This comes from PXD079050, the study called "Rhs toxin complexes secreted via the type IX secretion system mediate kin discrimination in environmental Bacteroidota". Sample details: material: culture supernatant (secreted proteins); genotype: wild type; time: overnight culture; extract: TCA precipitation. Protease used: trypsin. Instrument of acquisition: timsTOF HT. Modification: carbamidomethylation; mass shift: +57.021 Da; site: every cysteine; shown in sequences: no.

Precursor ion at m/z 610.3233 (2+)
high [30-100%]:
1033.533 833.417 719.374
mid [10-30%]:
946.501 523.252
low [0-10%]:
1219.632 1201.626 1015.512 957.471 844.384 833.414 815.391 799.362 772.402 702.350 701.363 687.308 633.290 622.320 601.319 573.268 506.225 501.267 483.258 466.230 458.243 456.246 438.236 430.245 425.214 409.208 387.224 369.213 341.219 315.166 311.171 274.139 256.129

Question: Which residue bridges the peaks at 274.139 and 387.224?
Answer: The residue matching the gap of 113.085 is leucine or isoleucine (L/I), residue mass 113.084.

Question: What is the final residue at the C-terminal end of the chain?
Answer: It is lysine (K).

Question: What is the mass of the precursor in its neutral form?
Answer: 1218.632 Da, found by subtracting 1.00728 from the m/z and multiplying the difference by 2.

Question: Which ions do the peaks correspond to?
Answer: y3 +FDK 409.208; y4 +N 523.252; y5 +V 622.320; y6 +P 719.374; y7 +N 833.414; y8 +L 946.501; y9 +S 1033.533; b3 +SVS 274.139; b4 +L 387.224; b5 +N 501.267; y4-NH3 506.225; y6-H2O 701.363; y6-NH3 702.350; b3-H2O 256.129; b4-H2O 369.213; b5-H2O 483.258; precursor-H2O++ 601.319; precursor 1219.632; int NPV 311.171; int SLN 315.166; int NPVN 425.214; int PVNF 458.243; int PVNFD 573.268

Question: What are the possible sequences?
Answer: SVSLNPVNFDK [99%]

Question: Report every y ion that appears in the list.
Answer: y3, y4, y5, y6, y7, y8 and y9.